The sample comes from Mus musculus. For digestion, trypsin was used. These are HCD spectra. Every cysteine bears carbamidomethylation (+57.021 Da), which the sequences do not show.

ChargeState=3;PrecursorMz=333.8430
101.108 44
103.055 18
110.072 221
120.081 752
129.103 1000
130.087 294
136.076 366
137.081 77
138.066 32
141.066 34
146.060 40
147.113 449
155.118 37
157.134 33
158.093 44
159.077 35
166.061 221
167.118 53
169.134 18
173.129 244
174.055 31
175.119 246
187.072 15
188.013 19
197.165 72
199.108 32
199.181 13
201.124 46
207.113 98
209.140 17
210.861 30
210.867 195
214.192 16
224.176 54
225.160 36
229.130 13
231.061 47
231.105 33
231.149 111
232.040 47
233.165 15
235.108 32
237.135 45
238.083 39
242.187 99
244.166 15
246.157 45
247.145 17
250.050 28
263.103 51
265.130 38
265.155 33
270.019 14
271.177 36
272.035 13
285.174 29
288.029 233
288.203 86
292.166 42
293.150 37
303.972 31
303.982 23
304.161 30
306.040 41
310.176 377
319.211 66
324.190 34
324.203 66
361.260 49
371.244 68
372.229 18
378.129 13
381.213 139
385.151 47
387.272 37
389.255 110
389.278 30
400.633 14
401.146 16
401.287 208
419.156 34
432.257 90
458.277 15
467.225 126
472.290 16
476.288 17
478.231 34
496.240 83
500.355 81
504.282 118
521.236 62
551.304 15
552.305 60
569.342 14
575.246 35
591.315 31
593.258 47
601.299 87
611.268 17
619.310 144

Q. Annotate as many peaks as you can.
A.
- 147.11: y1 +K
- 310.18: y2 +Y
- 381.21: y3 +A
- 496.24: y4 +D
- 611.27: y5 +D
- 242.19: b2 +KI
- 389.26: b3 +F
- 504.28: b4 +D
- 619.31: b5 +D
- 129.10: y1-H2O
- 130.09: y1-NH3
- 292.17: y2-H2O
- 293.15: y2-NH3
- 478.23: y4-H2O
- 593.26: y5-H2O
- 224.18: b2-H2O
- 225.16: b2-NH3
- 371.24: b3-H2O
- 372.23: b3-NH3
- 601.30: b5-H2O
- 101.11: a1
- 214.19: a2
- 361.26: a3
- 476.29: a4
- 591.32: a5
- 378.13: FDD internal
- 120.08: F immonium
- 136.08: Y immonium
- 137.08: Y immonium 13C

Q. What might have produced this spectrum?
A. KIFDDAYK
Probability: 99%

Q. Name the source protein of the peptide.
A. Vesicle-fusing ATPase (Nsf, P46460), residues 587 to 594.

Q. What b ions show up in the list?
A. b2, b3, b4 and b5.